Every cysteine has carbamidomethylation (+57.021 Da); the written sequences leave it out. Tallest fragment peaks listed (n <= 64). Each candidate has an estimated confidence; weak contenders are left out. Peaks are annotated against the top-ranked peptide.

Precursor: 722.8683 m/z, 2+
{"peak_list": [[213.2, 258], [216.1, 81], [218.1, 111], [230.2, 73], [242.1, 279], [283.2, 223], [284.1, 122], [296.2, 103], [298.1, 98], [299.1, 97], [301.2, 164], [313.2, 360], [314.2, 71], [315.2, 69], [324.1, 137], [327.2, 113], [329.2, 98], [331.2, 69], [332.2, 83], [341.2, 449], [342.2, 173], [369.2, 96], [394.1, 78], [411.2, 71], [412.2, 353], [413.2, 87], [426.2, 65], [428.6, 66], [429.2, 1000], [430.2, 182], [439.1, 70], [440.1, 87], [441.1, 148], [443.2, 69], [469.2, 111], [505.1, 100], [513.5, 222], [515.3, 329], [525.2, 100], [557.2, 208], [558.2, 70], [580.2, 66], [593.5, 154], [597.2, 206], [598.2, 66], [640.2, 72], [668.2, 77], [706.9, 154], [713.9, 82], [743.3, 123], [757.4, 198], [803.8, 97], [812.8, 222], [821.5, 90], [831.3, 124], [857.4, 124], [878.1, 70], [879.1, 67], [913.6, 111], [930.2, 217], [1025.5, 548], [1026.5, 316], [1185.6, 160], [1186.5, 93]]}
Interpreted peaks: y2 +AK 218.1; y3 +L 331.2; y5 +PS 515.3; b4 505.1; b5 +Y 668.2; b6 +Y 831.3; y3-H2O 313.2; b3-H2O 324.1; a5 640.2; precursor-H2O^2 713.9
Best candidate: HGFYYYVPSLAK
Certainty: probable, 90%
Other candidates: none found
Precursor error: +2.3 ppm
Explained intensity: 14%
Bonds covered: 6 of 11
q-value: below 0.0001
Protein: Putative hydrolase YtaP (ytaP, O34973)
Protein positions: 209-220
Organism: Bacillus subtilis
Stretches of unproven order: H1-Y4, P8-S9, A11-K12

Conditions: Source organism: Bacillus subtilis subsp. subtilis NCIB 3610 = ATCC 6051 = DSM 10. Recorded for this sample: strain: NCIB 3610; material: pellicle biofilm cells; time: 28 h. Cleavage enzyme: trypsin. The spectra were recorded with HCD fragmentation. Fragment m/z values are accurate only to about 0.5.